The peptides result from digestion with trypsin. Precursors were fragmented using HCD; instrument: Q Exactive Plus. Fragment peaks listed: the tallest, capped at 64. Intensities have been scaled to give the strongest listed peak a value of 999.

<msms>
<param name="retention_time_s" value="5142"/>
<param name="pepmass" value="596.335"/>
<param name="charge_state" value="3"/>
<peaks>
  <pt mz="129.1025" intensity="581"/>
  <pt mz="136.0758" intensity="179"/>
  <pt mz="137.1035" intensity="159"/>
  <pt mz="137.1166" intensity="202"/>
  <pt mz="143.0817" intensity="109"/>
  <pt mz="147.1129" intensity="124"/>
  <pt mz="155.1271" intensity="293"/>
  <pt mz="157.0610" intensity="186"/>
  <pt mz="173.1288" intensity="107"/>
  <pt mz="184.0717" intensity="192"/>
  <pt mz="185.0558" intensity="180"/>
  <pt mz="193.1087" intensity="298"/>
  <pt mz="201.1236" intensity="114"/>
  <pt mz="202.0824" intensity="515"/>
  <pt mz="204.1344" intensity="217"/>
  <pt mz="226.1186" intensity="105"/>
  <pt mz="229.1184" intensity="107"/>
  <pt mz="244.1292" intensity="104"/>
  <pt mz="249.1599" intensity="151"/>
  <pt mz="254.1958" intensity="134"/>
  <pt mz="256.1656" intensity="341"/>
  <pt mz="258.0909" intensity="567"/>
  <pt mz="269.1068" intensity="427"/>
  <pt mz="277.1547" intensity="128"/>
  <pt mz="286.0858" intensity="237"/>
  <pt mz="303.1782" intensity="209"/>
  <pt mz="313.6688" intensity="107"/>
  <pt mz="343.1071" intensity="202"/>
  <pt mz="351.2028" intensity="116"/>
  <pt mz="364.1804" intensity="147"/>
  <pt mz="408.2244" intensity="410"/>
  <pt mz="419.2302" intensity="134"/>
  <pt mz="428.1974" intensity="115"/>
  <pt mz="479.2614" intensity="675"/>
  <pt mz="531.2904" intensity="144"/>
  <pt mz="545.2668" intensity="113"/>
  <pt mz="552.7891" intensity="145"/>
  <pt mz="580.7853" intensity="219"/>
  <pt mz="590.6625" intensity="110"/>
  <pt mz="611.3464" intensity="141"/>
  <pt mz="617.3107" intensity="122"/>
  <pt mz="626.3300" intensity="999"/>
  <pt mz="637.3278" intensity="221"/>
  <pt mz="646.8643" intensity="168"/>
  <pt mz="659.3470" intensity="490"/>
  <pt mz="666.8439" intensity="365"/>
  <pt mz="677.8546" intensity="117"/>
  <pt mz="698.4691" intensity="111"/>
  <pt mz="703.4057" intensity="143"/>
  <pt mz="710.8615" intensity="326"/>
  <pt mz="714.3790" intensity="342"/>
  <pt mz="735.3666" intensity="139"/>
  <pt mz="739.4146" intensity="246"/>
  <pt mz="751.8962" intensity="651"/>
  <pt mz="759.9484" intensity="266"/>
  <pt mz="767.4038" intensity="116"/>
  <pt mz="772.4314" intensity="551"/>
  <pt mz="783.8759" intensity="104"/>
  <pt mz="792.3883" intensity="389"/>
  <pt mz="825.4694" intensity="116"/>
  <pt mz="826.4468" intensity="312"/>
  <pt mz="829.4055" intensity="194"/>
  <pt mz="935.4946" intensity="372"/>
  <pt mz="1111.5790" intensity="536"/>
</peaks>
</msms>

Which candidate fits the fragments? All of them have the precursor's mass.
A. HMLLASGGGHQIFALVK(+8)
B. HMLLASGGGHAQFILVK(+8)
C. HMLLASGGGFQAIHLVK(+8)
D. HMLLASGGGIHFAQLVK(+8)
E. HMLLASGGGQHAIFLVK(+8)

E, that is, HMLLASGGGQHAIFLVK(+8). Totals of matched b and y ions: 12 for A, 11 for B, 10 for C, 10 for D and 14 for E.

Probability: 99%
Identified fragments:
137.1166 y_1-H2O+
155.1271 y_1+
254.1958 y_2+
269.1068 b_2+
364.1804 b_3-H2O+
545.2668 b_11++
580.7853 b_12++
590.6625 precursor-NH3+++
611.3464 y_12++
637.3278 b_13++
646.8643 y_13++
698.4691 y_6+
703.4057 y_14++
710.8615 b_14++
759.9484 y_15++
767.4038 b_15++
825.4694 y_16++